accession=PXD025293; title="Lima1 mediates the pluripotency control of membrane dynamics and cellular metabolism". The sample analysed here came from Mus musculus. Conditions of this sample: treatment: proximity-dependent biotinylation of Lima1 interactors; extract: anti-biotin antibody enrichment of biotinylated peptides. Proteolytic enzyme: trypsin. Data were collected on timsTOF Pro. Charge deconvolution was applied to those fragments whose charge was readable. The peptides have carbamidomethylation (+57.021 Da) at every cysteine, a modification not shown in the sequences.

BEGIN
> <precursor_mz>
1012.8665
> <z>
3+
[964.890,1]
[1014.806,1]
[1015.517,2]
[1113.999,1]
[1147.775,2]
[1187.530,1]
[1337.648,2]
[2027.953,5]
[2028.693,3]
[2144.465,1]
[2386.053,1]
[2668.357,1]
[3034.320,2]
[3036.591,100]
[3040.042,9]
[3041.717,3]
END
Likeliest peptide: ALIAAQYSGAQVRVLSAPPHFHFGQTNR
Conf.: tentative, 60%
Observed mass: 3035.578 Da
Interpreted peaks: y11 (1337.648); y24 (2668.357); precursor (3036.591)